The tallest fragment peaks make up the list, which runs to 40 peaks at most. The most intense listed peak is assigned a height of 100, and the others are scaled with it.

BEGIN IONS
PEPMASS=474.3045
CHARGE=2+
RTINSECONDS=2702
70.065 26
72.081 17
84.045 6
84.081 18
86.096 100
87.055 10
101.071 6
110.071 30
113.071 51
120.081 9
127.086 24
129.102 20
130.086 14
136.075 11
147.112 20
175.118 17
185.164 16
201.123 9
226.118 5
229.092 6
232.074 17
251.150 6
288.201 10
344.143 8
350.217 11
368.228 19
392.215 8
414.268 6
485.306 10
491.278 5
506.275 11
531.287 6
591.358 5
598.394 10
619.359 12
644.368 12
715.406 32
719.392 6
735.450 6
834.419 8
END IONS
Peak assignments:
imm P 70.07
imm V 72.08
imm K-NH3 84.08
imm L/I 86.10
imm H 110.07
y1-H2O 129.10
y1-NH3 130.09
y1 147.11
a2 185.16
internal AGP 226.12
internal HL 251.15
b3 350.22
y7++ 368.23
y4 414.27
y5 485.31
b6 591.36
y6 598.39
y7 735.45
Peptide candidates:
1) LVHLAGPLK, 0.99
Elemental formula: C45H78N12O10
Theoretical neutral mass: 946.5964 Da
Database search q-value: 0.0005
From protein: Transmembrane protein 43 (MEDL_10933, A0A8S3QMJ4)
Position in protein: 94-102

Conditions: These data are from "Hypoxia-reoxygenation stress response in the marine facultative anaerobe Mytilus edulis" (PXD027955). The sample analysed here came from Mytilus edulis. Recorded for this sample: material: digestive gland mitochondria; extract: phosphoprotein enrichment; treatment: normoxic control. The proteins underwent trypsin digestion. Instrument used: Q Exactive.